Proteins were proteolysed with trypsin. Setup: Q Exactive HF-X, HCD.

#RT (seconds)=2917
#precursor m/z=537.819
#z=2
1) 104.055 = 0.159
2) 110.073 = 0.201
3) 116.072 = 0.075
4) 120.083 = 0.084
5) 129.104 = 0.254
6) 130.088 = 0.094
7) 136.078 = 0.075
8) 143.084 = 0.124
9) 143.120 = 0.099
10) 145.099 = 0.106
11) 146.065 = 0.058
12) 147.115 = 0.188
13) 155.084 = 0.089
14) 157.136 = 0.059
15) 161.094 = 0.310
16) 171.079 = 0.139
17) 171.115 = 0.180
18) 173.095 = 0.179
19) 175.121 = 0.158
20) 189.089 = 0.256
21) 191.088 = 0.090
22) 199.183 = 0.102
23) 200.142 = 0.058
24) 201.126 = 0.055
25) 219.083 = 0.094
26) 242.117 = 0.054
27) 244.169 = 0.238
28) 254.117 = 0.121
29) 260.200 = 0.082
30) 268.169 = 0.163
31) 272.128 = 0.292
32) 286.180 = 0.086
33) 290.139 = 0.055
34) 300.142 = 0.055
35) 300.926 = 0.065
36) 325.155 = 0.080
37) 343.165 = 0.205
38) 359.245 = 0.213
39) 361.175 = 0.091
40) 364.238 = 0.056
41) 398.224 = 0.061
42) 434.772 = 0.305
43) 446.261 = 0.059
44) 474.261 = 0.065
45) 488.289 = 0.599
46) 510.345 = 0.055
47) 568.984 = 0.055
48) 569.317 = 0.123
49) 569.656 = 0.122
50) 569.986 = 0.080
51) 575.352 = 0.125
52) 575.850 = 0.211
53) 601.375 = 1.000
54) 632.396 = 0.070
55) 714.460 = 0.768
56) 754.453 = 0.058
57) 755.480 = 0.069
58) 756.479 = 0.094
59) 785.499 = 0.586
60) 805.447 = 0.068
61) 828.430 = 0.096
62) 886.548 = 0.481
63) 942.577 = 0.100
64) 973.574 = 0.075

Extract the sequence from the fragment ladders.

The precursor at m/z 537.819 with charge 2+ has a neutral mass of 1073.623 Da.

y series, read from the C-terminus, beginning at water plus a proton (19.018):
y1 175.121: +156.103 = R
y3 359.245: +184.124 = a gap that could be A + L/I
y4 488.289: +129.044 = E
y5 601.375: +113.086 = L/I
y6 714.460: +113.085 = L/I
y7 785.499: +71.039 = A
y8 886.548: +101.049 = T
y9 973.574: +87.026 = S
Beyond the last y ion, up to the whole peptide (MH+): 101.06 = T

b ions read from the N-terminal end; the starting point is a proton (1.007):
b2 189.089: +188.082 = a gap that could be G + M, or S + T
b3 290.139: +101.050 = T
b4 361.175: +71.036 = A
b5 474.261: +113.086 = L/I

So far the sequence reads TSTALLE[184.124]R, with masses in place of the unread parts. Mass does not tell L from I, so L stands for either.

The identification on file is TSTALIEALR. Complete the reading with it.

184.124 Da is AL, whose residues add up to 184.121.
Total: 1073.608 Da calculated, 1073.623 Da from the precursor.

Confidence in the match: confident
What each peak is: 175.121 = y1 | 359.245 = y3 | 488.289 = y4 | 601.375 = y5 | 714.460 = y6 | 785.499 = y7 | 886.548 = y8 | 973.574 = y9 | 189.089 = b2 | 290.139 = b3 | 361.175 = b4 | 474.261 = b5 | 434.772 = y8-H2O++ | 171.079 = b2-H2O | 272.128 = b3-H2O | 343.165 = b4-H2O | 161.094 = a2 | 145.099 = TA-CO internal | 155.084 = TA-H2O internal | 173.095 = TA internal | 268.169 = TAL-H2O internal | 286.180 = TAL internal